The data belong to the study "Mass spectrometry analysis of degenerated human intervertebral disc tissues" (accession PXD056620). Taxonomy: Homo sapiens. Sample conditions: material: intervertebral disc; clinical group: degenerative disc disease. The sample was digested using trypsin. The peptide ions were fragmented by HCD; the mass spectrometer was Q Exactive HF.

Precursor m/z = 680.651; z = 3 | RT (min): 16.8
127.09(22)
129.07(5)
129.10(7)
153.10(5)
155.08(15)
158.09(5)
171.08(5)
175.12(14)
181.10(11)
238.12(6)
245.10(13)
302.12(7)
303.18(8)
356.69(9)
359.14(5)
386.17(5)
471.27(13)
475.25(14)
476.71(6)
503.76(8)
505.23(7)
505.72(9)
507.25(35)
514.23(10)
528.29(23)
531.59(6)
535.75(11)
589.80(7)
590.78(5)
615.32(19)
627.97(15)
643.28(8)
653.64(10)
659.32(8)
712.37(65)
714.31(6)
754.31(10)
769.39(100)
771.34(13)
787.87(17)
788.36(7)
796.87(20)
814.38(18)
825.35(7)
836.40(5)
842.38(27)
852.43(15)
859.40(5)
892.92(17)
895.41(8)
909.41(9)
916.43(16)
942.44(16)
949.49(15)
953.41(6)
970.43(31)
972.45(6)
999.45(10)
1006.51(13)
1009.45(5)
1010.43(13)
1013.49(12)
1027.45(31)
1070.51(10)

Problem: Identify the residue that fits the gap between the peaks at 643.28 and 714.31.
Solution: Delta = 71.03; match: alanine (A) (residue mass 71.04).

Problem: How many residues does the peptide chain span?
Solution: The peptide is 22 residues long.

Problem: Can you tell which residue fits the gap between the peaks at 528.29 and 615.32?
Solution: The separation is 87.03, consistent with serine (S) at residue mass 87.03.

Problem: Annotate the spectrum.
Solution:
175.12	y1 +R
303.18	y3 +GA
471.27	y5 +PA
528.29	y6 +G
615.32	y7 +S
712.37	y8 +P
356.69	y8^2
769.39	y9 +G
916.43	y10 +M(ox)
1013.49	y11 +P
507.25	y11^2
1070.51	y12 +G
535.75	y12^2
514.23	b5
643.28	b6 +E
714.31	b7 +A
771.34	b8 +G
386.17	b8^2
842.38	b9 +A
970.43	b10 +Q
1027.45	b11 +G
852.43	y10-CH4SO
949.49	y11-CH4SO
475.25	y11-CH4SO^2
1006.51	y12-CH4SO
503.76	y12-CH4SO^2
590.78	y13-H2O^2
754.31	b8-NH3
825.35	b9-NH3
953.41	b10-NH3
476.71	b10-H2O^2
1009.45	b11-H2O
1010.43	b11-NH3
505.23	b11-H2O^2
505.72	b11-NH3^2
158.09	a2
814.38	a9
942.44	a10
999.45	a11
659.32	prec-CH4SO^3
127.09	internal GP-CO
129.07	internal AG
155.08	internal GP
245.10	internal PM(ox)
302.12	internal GPM(ox)
359.14	internal GPM(ox)G

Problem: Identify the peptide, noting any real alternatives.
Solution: QGDRGEAGAQGPM(ox)GPSGPAGAR
How sure: 0.99

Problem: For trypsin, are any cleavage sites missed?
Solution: 1 left uncut: after R4.

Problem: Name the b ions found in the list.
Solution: b5, b6, b7, b8, b9, b10 and b11.

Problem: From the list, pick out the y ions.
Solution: y1, y3, y5, y6, y7, y8, y9, y10, y11 and y12.